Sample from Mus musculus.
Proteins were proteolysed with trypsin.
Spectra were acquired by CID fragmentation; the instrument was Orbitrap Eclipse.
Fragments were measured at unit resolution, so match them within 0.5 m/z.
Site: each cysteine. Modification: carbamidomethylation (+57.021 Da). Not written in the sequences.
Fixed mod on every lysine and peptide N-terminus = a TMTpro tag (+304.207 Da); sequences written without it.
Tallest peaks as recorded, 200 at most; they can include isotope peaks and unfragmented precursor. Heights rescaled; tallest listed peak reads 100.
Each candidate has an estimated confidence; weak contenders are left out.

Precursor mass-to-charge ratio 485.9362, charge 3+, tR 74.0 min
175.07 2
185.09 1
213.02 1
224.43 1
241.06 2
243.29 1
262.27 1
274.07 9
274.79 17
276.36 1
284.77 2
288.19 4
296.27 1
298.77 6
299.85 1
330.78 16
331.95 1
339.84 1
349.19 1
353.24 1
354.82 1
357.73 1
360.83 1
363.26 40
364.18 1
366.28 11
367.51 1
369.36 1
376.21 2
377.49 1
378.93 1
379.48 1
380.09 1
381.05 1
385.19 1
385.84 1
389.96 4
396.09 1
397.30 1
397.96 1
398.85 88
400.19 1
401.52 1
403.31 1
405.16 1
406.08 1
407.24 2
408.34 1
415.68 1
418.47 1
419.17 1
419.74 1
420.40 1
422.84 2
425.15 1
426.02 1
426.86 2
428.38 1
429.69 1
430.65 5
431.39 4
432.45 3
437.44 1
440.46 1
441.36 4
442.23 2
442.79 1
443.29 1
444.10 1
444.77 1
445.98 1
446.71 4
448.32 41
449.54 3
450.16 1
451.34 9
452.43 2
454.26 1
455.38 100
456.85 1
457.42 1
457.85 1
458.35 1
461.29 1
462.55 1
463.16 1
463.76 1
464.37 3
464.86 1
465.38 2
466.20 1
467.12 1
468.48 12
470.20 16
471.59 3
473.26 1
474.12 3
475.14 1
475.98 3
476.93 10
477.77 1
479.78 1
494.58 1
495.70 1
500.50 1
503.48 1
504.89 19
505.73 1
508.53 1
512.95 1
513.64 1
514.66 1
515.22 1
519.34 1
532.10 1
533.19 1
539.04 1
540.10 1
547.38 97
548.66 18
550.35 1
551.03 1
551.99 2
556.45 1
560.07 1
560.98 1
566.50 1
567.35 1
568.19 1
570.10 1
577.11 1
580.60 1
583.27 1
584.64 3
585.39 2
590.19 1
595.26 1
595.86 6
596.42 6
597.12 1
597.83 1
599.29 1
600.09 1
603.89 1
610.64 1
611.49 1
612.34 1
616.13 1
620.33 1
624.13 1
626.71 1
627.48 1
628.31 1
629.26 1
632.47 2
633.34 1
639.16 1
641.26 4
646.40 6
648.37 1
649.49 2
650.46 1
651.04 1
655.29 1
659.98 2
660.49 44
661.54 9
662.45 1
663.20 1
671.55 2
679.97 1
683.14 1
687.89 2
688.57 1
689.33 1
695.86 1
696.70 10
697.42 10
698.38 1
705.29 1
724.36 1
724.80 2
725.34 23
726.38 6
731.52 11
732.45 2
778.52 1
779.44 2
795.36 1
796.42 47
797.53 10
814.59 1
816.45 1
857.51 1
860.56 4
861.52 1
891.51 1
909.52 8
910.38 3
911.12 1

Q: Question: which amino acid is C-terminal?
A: Arginine, R.

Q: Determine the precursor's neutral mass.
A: 1454.787 Da. Working: subtract the proton mass 1.00728 from the m/z, then multiply by 3.

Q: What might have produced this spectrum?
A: YQEAIVCLR [0.99]

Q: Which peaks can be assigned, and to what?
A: 288.19 y2, 448.32 y3, 547.38 y4, 274.07 y4^2+, 660.49 y5, 330.78 y5^2+, 731.52 y6, 366.28 y6^2+, 860.56 y7, 468.48 b1, 596.42 b2, 725.34 b3, 363.26 b3^2+, 796.42 b4, 398.85 b4^2+, 909.52 b5, 455.38 b5^2+, 504.89 b6^2+, 697.42 a3, 661.54 y5 isotope, 726.38 b3 isotope, 732.45 y6 isotope, 797.53 b4 isotope, 861.52 y7 isotope, 910.38 b5 isotope

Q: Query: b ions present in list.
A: b1, b2, b3, b4, b5 and b6.

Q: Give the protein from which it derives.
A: Aryl-hydrocarbon-interacting protein-like 1 (Aipl1, Q924K1), residues 201 to 209.

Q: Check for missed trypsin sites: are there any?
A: It has none.

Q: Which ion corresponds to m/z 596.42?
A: Peak at m/z 596.42, assigned b2: the first 2 residues (YQ), charge 1+.